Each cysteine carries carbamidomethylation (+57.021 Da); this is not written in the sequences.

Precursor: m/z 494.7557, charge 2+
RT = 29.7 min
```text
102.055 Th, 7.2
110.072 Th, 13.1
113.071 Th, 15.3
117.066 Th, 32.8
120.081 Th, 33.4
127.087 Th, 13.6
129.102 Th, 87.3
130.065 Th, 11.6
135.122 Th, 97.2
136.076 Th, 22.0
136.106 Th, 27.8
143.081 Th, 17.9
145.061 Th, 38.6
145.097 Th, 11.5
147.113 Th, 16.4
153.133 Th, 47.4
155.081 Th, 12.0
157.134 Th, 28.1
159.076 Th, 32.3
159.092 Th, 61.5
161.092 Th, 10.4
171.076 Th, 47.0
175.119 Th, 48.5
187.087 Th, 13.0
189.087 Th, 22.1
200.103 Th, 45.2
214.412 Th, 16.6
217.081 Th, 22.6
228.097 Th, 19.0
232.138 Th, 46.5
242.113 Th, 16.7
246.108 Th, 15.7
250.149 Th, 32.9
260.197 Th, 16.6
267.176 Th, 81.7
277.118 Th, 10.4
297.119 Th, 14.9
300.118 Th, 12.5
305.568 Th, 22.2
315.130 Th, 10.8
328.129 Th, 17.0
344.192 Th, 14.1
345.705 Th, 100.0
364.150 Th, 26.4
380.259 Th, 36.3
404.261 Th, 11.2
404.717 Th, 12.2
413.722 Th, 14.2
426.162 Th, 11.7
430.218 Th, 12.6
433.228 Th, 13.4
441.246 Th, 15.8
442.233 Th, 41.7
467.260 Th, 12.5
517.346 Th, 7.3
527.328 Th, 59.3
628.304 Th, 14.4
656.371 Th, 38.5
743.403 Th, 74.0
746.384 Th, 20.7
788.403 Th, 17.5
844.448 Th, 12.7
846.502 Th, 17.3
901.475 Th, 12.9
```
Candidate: SGTSEFLNK[+6.0201]
How sure: 99%
PTMs: a heavy SILAC label on K9
Chemical formula: C36[13C]6H67N11O16
Monoisotopic mass: 987.4969 Da
Mass error: -0.0 ppm
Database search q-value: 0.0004
Protein: Endoplasmin (Hsp90b1, P08113)
Protein positions: 169-177
Organism: Mus musculus
Observed mass: 987.497 Da
What each peak is:
| m/z | ion |
|---|---|
| 102.06 | immonium E |
| 117.07 | a2 |
| 120.08 | immonium F |
| 135.12 | y1-H2O |
| 136.11 | y1-NH3 |
| 145.06 | b2 |
| 153.13 | y1 |
| 228.10 | b3-H2O |
| 246.11 | b3 |
| 250.15 | y2-NH3 |
| 267.18 | y2 |
| 315.13 | b4-H2O |
| 364.15 | internal SEF |
| 380.26 | y3 |
| 413.72 | y7-H2O++ |
| 442.23 | y8-H2O++ |
| 527.33 | y4 |
| 656.37 | y5 |
| 743.40 | y6 |
| 844.45 | y7 |
| 901.48 | y8 |

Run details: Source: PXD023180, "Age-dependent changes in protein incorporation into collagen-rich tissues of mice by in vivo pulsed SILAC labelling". Organism of origin: Mus musculus. Sample details: treatment: pulsed SILAC heavy lysine diet. The digest was prepared with trypsin. Fragmentation technique: HCD.